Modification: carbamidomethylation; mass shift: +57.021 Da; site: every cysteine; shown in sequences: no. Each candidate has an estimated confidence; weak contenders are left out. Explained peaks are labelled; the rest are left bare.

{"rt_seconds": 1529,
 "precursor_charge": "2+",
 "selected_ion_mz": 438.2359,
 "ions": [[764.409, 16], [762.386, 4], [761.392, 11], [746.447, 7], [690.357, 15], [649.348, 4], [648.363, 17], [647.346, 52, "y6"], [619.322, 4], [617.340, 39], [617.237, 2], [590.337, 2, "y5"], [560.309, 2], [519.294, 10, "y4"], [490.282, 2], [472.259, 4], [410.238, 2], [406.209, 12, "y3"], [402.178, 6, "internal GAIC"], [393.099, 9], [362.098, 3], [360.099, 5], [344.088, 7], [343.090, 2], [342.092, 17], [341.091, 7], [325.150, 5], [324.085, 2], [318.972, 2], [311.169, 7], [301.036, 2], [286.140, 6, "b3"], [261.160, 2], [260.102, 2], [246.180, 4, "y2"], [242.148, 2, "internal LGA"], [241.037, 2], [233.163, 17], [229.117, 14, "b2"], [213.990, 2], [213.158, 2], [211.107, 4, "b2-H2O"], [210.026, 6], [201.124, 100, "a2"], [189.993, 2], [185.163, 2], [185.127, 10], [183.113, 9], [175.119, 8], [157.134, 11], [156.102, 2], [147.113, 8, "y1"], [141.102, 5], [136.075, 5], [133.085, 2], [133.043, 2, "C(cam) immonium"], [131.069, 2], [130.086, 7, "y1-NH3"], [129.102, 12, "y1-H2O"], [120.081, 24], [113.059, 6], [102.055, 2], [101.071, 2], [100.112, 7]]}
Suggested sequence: DLGAICVK - 0.99
Modified residues: only the fixed ones
Formula: C37H66N10O12S
Theoretical neutral mass: 874.4582 Da
Matched intensity: 42%
Bond coverage: 6 of 7
Protein match: 3-ketoacyl-CoA thiolase (fadA, O32177)
Residues: 29-36
Observed mass: 874.457 Da

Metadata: This one is from Bacillus subtilis. Experimental condition: strain: NCIB3610. For digestion, trypsin was used. MS used: Q Exactive.